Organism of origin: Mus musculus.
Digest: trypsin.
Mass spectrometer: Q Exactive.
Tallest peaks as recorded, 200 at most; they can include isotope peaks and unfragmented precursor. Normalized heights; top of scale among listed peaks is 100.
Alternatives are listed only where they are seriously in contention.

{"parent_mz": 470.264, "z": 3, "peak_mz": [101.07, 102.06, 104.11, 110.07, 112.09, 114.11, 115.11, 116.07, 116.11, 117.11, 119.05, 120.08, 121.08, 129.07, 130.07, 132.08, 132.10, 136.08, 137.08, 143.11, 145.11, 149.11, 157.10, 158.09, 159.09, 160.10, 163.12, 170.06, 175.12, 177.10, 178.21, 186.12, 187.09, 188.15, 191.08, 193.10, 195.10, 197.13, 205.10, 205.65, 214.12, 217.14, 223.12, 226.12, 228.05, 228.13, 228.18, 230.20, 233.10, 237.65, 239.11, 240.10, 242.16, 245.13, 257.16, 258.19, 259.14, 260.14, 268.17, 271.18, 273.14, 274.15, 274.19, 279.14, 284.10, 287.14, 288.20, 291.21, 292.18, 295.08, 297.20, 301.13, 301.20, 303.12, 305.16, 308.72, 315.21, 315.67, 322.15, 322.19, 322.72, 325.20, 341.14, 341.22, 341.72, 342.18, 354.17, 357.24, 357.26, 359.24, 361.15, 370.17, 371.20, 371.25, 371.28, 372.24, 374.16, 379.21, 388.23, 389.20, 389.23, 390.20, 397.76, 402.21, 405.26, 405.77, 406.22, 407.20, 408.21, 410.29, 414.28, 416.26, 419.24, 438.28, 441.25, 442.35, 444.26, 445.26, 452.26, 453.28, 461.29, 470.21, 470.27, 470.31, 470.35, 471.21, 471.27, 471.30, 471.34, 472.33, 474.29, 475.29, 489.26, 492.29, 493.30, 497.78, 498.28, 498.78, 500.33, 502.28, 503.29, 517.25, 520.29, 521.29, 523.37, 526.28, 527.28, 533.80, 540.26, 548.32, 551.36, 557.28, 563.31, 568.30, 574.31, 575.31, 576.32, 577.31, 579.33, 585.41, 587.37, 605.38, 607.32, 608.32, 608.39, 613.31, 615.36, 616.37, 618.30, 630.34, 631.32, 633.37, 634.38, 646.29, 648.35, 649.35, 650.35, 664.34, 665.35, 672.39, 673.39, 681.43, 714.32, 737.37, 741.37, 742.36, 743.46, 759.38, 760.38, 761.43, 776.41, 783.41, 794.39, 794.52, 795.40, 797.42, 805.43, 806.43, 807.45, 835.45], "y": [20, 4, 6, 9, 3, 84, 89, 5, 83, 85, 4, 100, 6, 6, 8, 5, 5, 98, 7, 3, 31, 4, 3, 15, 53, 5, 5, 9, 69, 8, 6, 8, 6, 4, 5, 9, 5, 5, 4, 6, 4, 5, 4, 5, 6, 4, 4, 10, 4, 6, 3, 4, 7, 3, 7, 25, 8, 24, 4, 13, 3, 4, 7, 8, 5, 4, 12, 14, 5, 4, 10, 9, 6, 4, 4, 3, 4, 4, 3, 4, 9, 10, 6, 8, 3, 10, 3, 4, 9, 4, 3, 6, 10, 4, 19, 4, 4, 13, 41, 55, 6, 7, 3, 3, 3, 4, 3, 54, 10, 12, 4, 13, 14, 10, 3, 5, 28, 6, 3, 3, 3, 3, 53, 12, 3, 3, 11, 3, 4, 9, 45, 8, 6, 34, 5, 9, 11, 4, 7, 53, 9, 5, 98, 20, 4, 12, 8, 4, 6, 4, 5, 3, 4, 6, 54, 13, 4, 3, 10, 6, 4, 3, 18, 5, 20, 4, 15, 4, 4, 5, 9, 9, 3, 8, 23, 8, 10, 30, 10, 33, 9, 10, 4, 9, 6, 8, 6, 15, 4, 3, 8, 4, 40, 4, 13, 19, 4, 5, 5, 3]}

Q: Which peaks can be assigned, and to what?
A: 101.07 = imm Q, 112.09 = imm R-NH3, 114.11 = tag reporter, 115.11 = tag reporter, 116.11 = tag reporter, 117.11 = tag reporter, 120.08 = imm F, 121.08 = imm F M+1, 145.11 = intact tag, 158.09 = y1-NH3, 175.12 = y1, 260.14 = b1, 271.18 = y2-NH3, 288.20 = y2, 315.67 = y5-H2O^2, 361.15 = int QTM, 379.21 = a2, 389.20 = b2-H2O, 390.20 = b2-H2O M+1, 402.21 = y3-NH3, 407.20 = b2, 408.21 = b2 M+1, 419.24 = y3, 492.29 = a3, 493.30 = a3 M+1, 502.28 = b3-H2O, 503.29 = b3-H2O M+1, 520.29 = b3, 521.29 = b3 M+1, 605.38 = a4, 615.36 = b4-H2O, 616.37 = b4-H2O M+1, 630.34 = y5-H2O, 631.32 = y5-NH3, 633.37 = b4, 634.38 = b4 M+1, 648.35 = y5, 649.35 = y5 M+1, 759.38 = y6-NH3, 760.38 = y6-NH3 M+1, 761.43 = b5, 776.41 = y6

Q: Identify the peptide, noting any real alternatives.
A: (itraq4)-DFLLQQTMLR
Est. probability: 0.99

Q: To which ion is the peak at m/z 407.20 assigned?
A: That's b2 at m/z 407.20, in other words the first 2 residues (DF), charge 1+.